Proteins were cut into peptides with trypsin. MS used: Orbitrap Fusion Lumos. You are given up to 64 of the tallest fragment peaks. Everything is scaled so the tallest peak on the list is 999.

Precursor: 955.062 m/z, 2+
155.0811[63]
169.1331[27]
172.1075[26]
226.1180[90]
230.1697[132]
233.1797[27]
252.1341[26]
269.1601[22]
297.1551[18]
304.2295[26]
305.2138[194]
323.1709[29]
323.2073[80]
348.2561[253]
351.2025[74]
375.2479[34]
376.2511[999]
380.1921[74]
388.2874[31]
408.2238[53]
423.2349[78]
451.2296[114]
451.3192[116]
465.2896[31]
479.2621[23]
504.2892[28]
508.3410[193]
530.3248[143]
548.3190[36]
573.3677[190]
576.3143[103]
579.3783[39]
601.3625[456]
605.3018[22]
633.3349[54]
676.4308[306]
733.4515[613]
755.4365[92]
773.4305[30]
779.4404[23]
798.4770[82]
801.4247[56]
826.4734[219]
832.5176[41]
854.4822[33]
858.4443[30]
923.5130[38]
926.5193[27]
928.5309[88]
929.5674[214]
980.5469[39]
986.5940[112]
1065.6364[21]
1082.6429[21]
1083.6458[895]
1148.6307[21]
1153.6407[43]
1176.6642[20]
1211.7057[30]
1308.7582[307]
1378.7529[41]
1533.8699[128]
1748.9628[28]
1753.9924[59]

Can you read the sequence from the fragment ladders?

Taking the precursor at m/z 955.062 with its charge of 2+, we get a neutral mass of 1908.109 Da.

We read the y series from the C-terminus, starting from water plus a proton (19.018):
y1 451.3192: +432.3014 = K(+304.21)
y2 508.3410: +57.0218 = G
y3 579.3783: +71.0373 = A
y4 676.4308: +97.0525 = P
y5 733.4515: +57.0207 = G
y6 832.5176: +99.0661 = V
y7 929.5674: +97.0498 = P
y8 986.5940: +57.0266 = G
y9 1083.6458: +97.0518 = P
y? 1211.7057: +128.0599 = possibly Q, or A + G (order not shown)
y? 1308.7582: +97.0525 = P
y? 1533.8699: +225.1117 = possibly P + Q (order not shown)
Gap between the last y ion and the whole peptide (MH+): 375.25 = A with the terminal +304.21

b series, N-terminal end first, starting from the mass of a proton (1.007):
b1 376.2511: +375.2438 = A with the terminal +304.21
b3 530.3248: +154.0737 = possibly G + P (order not shown)
b4 601.3625: +71.0377 = A
b6 755.4365: +154.0740 = possibly G + P (order not shown)
b7 826.4734: +71.0369 = A
b9 980.5469: +154.0735 = possibly G + P (order not shown)
b11 1176.6642: +196.1173 = possibly P + V (order not shown)

Joining the ladders at b 755.4365 and y 1211.7057: 57.02 = G

Partial sequence: (tmtpro)-A[154.0737]APGAPGPVGPAGK(tmtpro).

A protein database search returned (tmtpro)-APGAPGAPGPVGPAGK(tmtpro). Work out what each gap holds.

154.0737 = PG (calculated 154.074)
Its calculated mass is 1908.108 Da, and the precursor gives 1908.109.

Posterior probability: 99%
Assignments: [(155.0811, "internal-PG"), (226.1180, "internal-PGA"), (252.1341, "internal-PGP"), (297.1551, "internal-APGA"), (305.2138, "intact tag"), (323.1709, "internal-PGAP"), (348.2561, "a1"), (351.2025, "internal-PGPV"), (376.2511, "b1"), (380.1921, "internal-PGAPG"), (408.2238, "internal-PGPVG"), (451.2296, "internal-PGAPGA"), (451.3192, "y1"), (479.2621, "internal-PVGPAG"), (508.3410, "y2"), (530.3248, "b3"), (573.3677, "a4"), (579.3783, "y3"), (601.3625, "b4"), (676.4308, "y4"), (733.4515, "y5"), (755.4365, "b6"), (798.4770, "a7"), (826.4734, "b7"), (832.5176, "y6"), (929.5674, "y7"), (980.5469, "b9"), (986.5940, "y8"), (1083.6458, "y9"), (1176.6642, "b11"), (1211.7057, "y11"), (1308.7582, "y12"), (1533.8699, "y15")]